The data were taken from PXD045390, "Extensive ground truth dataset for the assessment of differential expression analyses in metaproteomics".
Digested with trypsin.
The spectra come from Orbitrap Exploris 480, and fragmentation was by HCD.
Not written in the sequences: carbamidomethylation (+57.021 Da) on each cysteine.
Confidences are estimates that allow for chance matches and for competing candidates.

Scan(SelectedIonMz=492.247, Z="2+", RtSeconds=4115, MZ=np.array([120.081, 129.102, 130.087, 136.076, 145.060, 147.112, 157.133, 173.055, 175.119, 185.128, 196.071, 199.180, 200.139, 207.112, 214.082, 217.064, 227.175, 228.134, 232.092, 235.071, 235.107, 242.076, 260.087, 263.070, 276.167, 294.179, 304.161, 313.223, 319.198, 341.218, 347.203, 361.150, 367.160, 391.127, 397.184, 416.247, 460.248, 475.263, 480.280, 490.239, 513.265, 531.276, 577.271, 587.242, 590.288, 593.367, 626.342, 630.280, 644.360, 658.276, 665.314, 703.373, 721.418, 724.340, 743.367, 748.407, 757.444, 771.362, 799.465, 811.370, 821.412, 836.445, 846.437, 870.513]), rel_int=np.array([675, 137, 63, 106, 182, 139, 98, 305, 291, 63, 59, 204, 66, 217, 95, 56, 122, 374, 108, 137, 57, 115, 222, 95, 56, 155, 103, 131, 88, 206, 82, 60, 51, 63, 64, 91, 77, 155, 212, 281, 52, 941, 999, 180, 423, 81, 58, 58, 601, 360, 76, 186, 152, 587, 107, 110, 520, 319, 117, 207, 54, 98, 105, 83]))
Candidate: M[+15.9949]DGAISVFK
How sure: 0.99
PTMs: oxidation on M1
Measured neutral mass: 982.479 Da
Peaks accounted for: 120.081 [imm. F] | 129.102 [y_1-H2O] | 130.087 [y_1-NH3] | 147.112 [y_1] | 235.071 [a_2] | 263.070 [b_2] | 294.179 [y_2] | 391.127 [b_4] | 460.248 [precursor-CH4SO++] | 480.280 [y_4] | 593.367 [y_5] | 721.418 [y_7] | 836.445 [y_8]
Another precursor seems to contribute: DRDAEALIDQATR, 3+, precursor 491.91. Ions: 175.119 [y_1] | 276.167 [y_2] | 347.203 [y_3] | 475.263 [y_4] | 587.242 [b_5] | 590.288 [y_5] | 658.276 [b_6] | 703.373 [y_6] | 771.362 [b_7]